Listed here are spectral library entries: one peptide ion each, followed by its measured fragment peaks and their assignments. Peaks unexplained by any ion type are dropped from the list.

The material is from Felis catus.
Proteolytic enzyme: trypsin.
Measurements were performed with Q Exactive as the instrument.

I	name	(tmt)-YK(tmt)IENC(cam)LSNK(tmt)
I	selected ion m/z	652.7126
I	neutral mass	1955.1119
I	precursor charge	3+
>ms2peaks
102.055(2)(imm(E)) 133.043(3)(imm(C(cam)))
136.076(11)(imm(Y)) 230.171(100)(intact tag)
375.748(10)(b2++) 376.277(33)(y1)
393.233(7)(b1) 490.318(3)(y2)
496.813(9)(b4++) 553.829(9)(b5++)
577.352(21)(y3) 633.850(6)(b6++)
646.700(3)(p-H2O+++) 647.032(9)(p-NH3+++)
850.459(9)(y5)
Confidence in the match: almost certain

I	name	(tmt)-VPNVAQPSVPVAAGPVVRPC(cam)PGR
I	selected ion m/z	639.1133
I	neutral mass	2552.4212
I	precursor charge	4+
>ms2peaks
101.071(19)(imm(Q)) 112.087(5)(imm(R-NH3))
133.043(7)(imm(C(cam))) 155.081(6)(internal GP)
157.097(10)(internal PS-CO) 167.081(37)(internal PS-H2O)
169.133(55)(internal VP-CO) 175.119(16)(y1)
185.091(18)(internal PS) 197.128(26)(internal VP)
200.102(10)(internal AQ) 212.102(10)(internal PN)
230.169(58)(intact tag) 266.149(16)(internal PSV-H2O)
268.165(17)(internal PVA) 284.159(5)(internal PSV)
301.244(18)(a1) 311.172(8)(internal PNV)
312.166(6)(y3-NH3) 329.194(5)(y3)
329.237(50)(b1) 540.333(67)(b3)
547.798(8)(y10++) 583.315(10)(y11++)
586.273(13)(y5) 618.834(32)(y12++)
668.367(13)(y13++) 710.439(31)(b5)
716.894(100)(y14++) 838.497(28)(b6)
858.471(38)(y17++) 1020.537(5)(y9-NH3)
1077.560(8)(y10-NH3) 1148.594(6)(y11-NH3)
1219.641(6)(y12-NH3)
Confidence in the match: almost certain

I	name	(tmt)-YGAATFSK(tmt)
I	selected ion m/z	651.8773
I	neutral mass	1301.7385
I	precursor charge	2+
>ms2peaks
120.081(4)(imm(F)) 136.076(3)(imm(Y))
230.170(100)(intact tag) 365.239(14)(a1)
376.276(18)(y1) 393.234(21)(b1)
422.260(3)(a2) 445.301(1)(y2-H2O)
450.255(14)(b2) 463.308(14)(y2)
493.300(7)(a3) 521.293(16)(b3)
592.329(14)(b4) 610.378(10)(y3)
642.875(5)(p-H2O++) 675.369(2)(b5-H2O)
693.378(11)(b5) 711.424(11)(y4)
782.460(9)(y5) 822.435(2)(b6-H2O)
840.453(4)(b6) 853.498(3)(y6)
910.519(17)(y7) 927.480(4)(b7)
Confidence in the match: almost certain

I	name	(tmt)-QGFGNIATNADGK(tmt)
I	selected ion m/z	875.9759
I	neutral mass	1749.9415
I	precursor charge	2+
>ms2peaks
120.081(3)(imm(F)) 230.169(100)(intact tag)
330.233(18)(a1) 358.227(30)(b1)
376.274(36)(y1) 415.251(15)(b2)
433.296(81)(y2) 534.327(9)(a3)
548.327(4)(y3) 562.320(9)(b3)
619.348(8)(b4) 733.386(24)(b5)
834.449(10)(y6) 846.462(14)(b6)
866.969(3)(p-H2O++) 867.465(10)(p-NH3++)
905.487(16)(y7) 917.497(10)(b7)
1018.565(4)(b8) 1132.607(3)(b9)
1189.628(4)(y10) 1318.655(15)(b11)
1393.706(4)(y12)
Confidence in the match: almost certain

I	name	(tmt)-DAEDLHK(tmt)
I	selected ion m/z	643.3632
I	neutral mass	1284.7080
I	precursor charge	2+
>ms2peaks
110.072(32)(imm(H)) 230.171(100)(intact tag)
345.196(27)(b1) 376.277(65)(y1)
416.233(6)(b2) 513.337(21)(y2)
545.278(14)(b3) 626.419(34)(y3)
634.356(12)(p-H2O++) 660.305(83)(b4)
773.389(20)(b5) 882.451(12)(a6)
910.448(14)(b6) 941.522(11)(y6)
Confidence in the match: almost certain

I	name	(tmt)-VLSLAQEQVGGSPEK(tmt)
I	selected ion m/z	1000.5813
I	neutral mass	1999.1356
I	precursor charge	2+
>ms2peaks
230.171(100)(intact tag) 301.244(12)(a1)
329.239(38)(b1) 376.274(30)(y1)
442.322(23)(b2) 529.354(10)(b3)
602.373(44)(y3) 642.436(9)(b4)
689.404(7)(y4) 713.473(23)(b5)
803.439(31)(y6) 902.506(11)(y7)
970.577(7)(b7) 992.063(7)(p-NH3++)
1098.623(22)(b8)
Confidence in the match: almost certain